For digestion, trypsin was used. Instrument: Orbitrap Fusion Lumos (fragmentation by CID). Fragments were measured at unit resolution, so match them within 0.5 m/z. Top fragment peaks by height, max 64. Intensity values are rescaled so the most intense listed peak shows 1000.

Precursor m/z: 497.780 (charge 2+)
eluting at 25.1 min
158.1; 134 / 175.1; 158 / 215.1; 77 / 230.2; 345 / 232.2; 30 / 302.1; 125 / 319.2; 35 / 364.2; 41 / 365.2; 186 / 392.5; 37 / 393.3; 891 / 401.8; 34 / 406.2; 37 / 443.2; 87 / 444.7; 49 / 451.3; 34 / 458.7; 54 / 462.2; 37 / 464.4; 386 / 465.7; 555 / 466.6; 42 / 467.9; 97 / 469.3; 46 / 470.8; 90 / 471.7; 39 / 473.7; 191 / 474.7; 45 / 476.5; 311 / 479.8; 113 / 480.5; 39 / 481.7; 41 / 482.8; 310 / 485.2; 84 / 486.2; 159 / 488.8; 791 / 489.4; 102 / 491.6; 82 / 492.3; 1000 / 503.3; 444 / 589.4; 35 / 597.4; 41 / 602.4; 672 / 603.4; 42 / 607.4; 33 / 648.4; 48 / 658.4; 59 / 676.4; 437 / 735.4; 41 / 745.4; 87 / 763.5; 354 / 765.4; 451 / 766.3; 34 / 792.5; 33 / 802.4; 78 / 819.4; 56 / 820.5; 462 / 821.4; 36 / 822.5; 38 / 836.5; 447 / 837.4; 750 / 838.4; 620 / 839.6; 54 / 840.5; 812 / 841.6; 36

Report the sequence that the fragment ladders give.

The precursor at m/z 497.780, charge 2+, has a neutral mass of 993.545 Da.

y ladder, read from the C-terminal end, beginning with water plus a proton (19.018):
y1 175.1: +156.1 = R
y2 232.2: +57.1 = G
y3 319.2: +87.0 = S
y4 406.2: +87.0 = S
y5 503.3: +97.1 = P
y6 602.4: +99.1 = V
The gap from the last y ion to the whole peptide (MH+) is 392.2, which corresponds to Y with the terminal +229.16

b fragments, read from the N-terminus, starting with one proton (1.007):
b1 393.3: +392.3 = Y with the terminal +229.16
b2 492.3: +99.0 = V
b3 589.4: +97.1 = P
b4 676.4: +87.0 = S
b5 763.5: +87.1 = S
b6 820.5: +57.0 = G
Delta (MH+ - H2O - last b): 156.0 = R

Spectrum assigned to (tmt)-YVPSSGR (calc. 993.545 Da).

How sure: firm, 99%
Assignments: y1-NH3 at 158.1; y1 at 175.1; y2-NH3 at 215.1; y2 at 232.2; y3-NH3 at 302.1; y3 at 319.2; a1 at 365.2; b1 at 393.3; y4 at 406.2; a2 at 464.4; y5-H2O at 485.2; y5-NH3 at 486.2; parent-H2O(2+) at 488.8; b2 at 492.3; y5 at 503.3; b3 at 589.4; y6 at 602.4; y6+i at 603.4; a4 at 648.4; b4-H2O at 658.4; b4 at 676.4; a5 at 735.4; b5-H2O at 745.4; b5 at 763.5; a6 at 792.5; b6-H2O at 802.4; b6 at 820.5; b6+i at 821.4